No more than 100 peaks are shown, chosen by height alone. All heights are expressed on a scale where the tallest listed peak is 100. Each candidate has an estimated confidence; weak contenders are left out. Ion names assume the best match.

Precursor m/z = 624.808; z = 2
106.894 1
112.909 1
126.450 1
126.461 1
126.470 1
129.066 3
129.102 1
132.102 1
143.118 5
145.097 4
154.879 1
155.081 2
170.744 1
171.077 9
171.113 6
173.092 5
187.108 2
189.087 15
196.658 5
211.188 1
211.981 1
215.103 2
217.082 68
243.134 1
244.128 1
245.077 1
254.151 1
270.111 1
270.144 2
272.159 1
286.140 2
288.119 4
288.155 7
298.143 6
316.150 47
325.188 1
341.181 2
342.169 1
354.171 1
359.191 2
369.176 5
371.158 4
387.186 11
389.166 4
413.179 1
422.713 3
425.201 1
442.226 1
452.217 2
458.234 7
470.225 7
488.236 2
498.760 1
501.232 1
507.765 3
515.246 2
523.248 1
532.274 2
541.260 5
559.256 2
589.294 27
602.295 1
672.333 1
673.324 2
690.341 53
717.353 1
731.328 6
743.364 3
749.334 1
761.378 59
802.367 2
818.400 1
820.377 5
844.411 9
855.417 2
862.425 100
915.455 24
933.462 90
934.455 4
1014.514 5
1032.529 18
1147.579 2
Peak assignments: y1 (132.102) | internal VA-CO (143.118) | internal AT-CO (145.097) | internal AT-H2O (155.081) | internal VA (171.113) | internal AT (173.092) | internal DV-CO (187.108) | a2 (189.087) | internal DV (215.103) | b2 (217.082) | y2-H2O (243.134) | internal ATA (244.128) | internal DE (245.077) | internal VAT-H2O (254.151) | internal VAT (272.159) | internal DVA (286.140) | a3 (288.155) | b3-H2O (298.143) | b3 (316.150) | a4 (359.191) | b4-H2O (369.176) | b4 (387.186) | y8-H2O++ (422.713) | y9-H2O++ (458.234) | b5-H2O (470.225) | b5 (488.236) | y10-H2O++ (507.765) | y4-NH3 (515.246) | y4 (532.274) | b6-H2O (541.260) | b11++ (559.256) | y5 (589.294) | y6-H2O (672.333) | y6 (690.341) | y7-H2O (743.364) | y7 (761.378) | y8-H2O (844.411) | y8 (862.425) | y9-H2O (915.455) | y9 (933.462) | y10-H2O (1014.514) | y10 (1032.529)
Proposed peptide: TDVATATGRDEL
Assignment confidence: 99%
Close rivals: none found
Modifications: none
Chemical formula: C50H85N15O22
Taxon: Sordaria macrospora
Neutral mass: 1247.601 Da

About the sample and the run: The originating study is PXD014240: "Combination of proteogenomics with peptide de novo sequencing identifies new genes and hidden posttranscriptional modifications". Sample from Sordaria macrospora. Experimental condition: strain: R19027 (wild type); genotype: wild type; genome: PRJNA391581; material: mycelium; time: 7 days; medium: BMM liquid medium; method: trypsin digestion, pH 8. Protease: trypsin.